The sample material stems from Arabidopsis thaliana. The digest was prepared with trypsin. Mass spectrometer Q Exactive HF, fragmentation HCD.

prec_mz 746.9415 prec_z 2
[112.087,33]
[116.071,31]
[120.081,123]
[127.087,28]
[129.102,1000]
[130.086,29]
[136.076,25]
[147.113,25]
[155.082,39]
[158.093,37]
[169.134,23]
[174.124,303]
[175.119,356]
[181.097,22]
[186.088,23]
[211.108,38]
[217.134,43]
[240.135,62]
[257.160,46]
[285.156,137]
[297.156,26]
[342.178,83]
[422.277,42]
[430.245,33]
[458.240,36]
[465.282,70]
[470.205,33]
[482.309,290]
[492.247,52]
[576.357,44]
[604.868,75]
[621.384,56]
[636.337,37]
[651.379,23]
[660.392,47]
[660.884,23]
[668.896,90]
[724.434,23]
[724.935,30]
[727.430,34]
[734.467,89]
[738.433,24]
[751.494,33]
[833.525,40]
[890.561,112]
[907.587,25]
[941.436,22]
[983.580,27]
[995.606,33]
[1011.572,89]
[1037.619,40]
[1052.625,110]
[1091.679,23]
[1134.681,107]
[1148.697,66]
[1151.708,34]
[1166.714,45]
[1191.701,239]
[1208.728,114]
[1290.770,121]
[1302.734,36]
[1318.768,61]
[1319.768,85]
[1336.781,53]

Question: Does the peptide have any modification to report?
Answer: Yes. Modification(s): carbamidomethylation on the N-terminus.

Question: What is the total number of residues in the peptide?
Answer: It has 13 residues.

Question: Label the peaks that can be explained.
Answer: 175.119 -> y1, 482.309 -> y4, 751.494 -> y6, 907.587 -> y8, 1151.708 -> y10, 576.357 -> y10^2+, 1208.728 -> y11, 604.868 -> y11^2+, 1336.781 -> y12, 668.896 -> y12^2+, 285.156 -> b2, 342.178 -> b3, 1011.572 -> b9, 1318.768 -> b12, 158.093 -> y1-NH3, 465.282 -> y4-NH3, 621.384 -> y5-NH3, 734.467 -> y6-NH3, 890.561 -> y8-NH3, 1037.619 -> y9-NH3, 1134.681 -> y10-NH3, 1191.701 -> y11-NH3, 1319.768 -> y12-NH3, 651.379 -> b12-NH3^2+, 129.102 -> a1, 257.160 -> a2, 983.580 -> a9, 1290.770 -> a12, 738.433 -> parent-NH3^2+, 127.087 -> internal GP-CO, 155.082 -> internal GP, 186.088 -> internal QG, 112.087 -> immonium R-NH3, 120.081 -> immonium F

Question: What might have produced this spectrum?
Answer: [Carbamidomethyl]-VQGPFGVIRPPLR (0.90)

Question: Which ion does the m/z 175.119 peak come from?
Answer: m/z 175.119 is assigned as y1, that is, the last residue (R), charge 1+.

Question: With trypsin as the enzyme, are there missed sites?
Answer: Missed cleavages: none.

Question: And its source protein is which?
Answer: 12S seed storage protein CRA1 (CRA1, P15455), residues 251 to 263 (not unique: other genes encoding it, 5).

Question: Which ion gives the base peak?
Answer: Identity of m/z 129.102: a1 - the first residue (V), charge 1+, minus CO.